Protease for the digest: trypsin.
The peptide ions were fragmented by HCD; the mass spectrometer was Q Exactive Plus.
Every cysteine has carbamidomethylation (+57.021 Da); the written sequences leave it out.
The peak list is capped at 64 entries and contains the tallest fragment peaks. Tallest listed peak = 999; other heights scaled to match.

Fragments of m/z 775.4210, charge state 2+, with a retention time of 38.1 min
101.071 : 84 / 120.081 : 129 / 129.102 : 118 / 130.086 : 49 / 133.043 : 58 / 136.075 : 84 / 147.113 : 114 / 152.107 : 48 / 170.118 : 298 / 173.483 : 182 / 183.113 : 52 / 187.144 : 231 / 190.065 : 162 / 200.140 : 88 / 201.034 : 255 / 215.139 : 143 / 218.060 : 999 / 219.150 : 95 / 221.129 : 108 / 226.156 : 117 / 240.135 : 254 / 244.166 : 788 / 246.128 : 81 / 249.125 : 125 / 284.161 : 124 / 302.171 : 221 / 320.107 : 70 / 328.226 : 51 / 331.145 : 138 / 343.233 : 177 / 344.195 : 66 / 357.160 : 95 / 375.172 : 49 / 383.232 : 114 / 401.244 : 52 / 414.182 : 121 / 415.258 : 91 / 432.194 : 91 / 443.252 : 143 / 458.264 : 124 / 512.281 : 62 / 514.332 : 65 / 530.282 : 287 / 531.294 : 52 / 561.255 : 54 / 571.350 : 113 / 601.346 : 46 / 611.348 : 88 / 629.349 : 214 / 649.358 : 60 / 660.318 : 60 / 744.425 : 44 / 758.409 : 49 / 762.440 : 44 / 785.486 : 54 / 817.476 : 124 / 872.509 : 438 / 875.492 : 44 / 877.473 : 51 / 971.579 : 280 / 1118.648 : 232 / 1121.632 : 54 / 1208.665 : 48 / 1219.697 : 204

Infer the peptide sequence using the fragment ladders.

The precursor is at m/z 775.4210, its charge is 2+, and its neutral mass is 1548.827 Da.

y fragments, read from the C-terminus, starting with one water and one proton (19.018):
y1 147.113: +128.095 = K
y2 244.166: +97.053 = P
y3 343.233: +99.067 = V
y4 458.264: +115.031 = D
y5 571.350: +113.086 = L/I
y 785.486: +214.136 = maybe L/I + T; order not shown
y 872.509: +87.023 = S
y 971.579: +99.070 = V
y 1118.648: +147.069 = F
y 1219.697: +101.049 = T
From the last y ion to the whole peptide (MH+): 330.14 = an open gap

From a start of one proton (1.007), the b ions read from the N-terminal end:
b2 218.060: +217.053 = maybe C(+57.02) + G; order not shown
b3 331.145: +113.085 = L/I
b4 432.194: +101.049 = T

From these steps alone: <217.053>LTFVS<214.136>LDVPK. Each L may be isoleucine.

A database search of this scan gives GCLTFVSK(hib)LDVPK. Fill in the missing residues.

GC(cam) accounts for the 217.053 gap (calc. 217.052).
K(hib) accounts for the 214.136 gap (calc. 214.132).
Its calculated mass is 1548.822 Da, and the precursor gives 1548.827.

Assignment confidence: 90%
Labelled peaks:
y1 +K: 147.113
y2 +P: 244.166
y3 +V: 343.233
y4 +D: 458.264
y5 +L: 571.350
y6 +K(hib): 785.486
y7 +S: 872.509
y8 +V: 971.579
y9 +F: 1118.648
y10 +T: 1219.697
b2 +GC: 218.060
b3 +L: 331.145
b4 +T: 432.194
y1-H2O: 129.102
y1-NH3: 130.086
y2-H2O: 226.156
y10-H2O^2: 601.346
b4-H2O: 414.182
b5-H2O: 561.255
b6-H2O: 660.318
a2: 190.065
internal LT-CO: 187.144
internal LT: 215.139
internal TF-CO: 221.129
internal TF: 249.125
internal SK(hib)-H2O: 284.161
internal SK(hib): 302.171
internal K(hib)L: 328.226
internal CLT-H2O: 357.160
internal CLT: 375.172
internal VSK(hib)-H2O: 383.232
internal VSK(hib): 401.244
internal SK(hib)L: 415.258
internal K(hib)LD: 443.252
internal SK(hib)LD: 530.282
Imm-F: 120.081
Imm-C(cam): 133.043